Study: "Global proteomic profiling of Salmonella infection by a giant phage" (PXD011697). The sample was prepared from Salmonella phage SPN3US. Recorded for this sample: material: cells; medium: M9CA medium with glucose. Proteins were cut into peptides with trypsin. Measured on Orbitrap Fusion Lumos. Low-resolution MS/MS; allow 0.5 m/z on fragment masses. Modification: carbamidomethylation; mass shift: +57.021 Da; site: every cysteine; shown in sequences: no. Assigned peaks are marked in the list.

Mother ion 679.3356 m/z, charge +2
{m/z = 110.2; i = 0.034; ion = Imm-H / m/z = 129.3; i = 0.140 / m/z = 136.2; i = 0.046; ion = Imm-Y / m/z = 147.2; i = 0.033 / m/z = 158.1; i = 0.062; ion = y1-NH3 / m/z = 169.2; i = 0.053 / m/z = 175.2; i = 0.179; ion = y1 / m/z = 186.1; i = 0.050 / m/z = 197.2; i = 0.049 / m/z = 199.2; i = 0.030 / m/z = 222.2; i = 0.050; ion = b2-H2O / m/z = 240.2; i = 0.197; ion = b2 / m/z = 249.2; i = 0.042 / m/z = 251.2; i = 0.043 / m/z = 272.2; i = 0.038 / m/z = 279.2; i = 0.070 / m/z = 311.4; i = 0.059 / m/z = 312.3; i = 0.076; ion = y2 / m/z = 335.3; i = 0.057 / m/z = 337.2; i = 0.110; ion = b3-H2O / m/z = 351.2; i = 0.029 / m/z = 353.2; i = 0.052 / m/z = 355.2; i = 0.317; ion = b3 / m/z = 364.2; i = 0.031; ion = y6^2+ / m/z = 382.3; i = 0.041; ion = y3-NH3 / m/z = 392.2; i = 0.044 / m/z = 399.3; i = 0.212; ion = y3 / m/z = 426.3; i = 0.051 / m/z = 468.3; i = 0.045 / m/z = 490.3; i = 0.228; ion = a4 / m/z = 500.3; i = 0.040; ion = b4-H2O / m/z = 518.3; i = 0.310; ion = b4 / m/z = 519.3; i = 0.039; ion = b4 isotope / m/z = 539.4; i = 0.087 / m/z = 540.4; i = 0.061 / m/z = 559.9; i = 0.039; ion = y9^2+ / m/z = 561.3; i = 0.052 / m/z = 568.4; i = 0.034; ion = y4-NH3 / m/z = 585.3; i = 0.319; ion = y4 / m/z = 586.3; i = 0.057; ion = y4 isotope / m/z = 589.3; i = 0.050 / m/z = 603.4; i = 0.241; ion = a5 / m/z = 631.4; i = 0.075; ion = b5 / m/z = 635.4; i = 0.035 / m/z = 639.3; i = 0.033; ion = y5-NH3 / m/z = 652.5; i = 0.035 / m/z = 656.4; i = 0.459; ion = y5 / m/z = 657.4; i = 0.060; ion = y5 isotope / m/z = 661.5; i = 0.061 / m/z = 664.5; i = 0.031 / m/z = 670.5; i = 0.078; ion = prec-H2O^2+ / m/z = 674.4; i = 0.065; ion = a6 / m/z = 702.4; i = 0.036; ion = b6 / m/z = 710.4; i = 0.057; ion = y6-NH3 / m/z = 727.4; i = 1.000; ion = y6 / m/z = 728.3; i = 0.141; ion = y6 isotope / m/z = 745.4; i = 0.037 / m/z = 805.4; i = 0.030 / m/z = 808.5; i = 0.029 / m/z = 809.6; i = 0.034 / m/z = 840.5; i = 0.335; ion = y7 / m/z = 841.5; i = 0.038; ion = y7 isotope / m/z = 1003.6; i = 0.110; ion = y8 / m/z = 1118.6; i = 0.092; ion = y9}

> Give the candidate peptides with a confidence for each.
1) [Gln->pyro-Glu]-QKDYIAAWSHR (very high)

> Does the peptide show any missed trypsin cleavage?
n = 1; after K2.

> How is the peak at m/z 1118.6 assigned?
The ion y9 accounts for m/z 1118.6: the last 9 residues (DYIAAWSHR), charge 1+.

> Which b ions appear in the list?
b2, b3, b4, b5 and b6.

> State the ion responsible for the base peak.
The signal at m/z 727.4 is annotated y6: the last 6 residues (AAWSHR), charge 1+.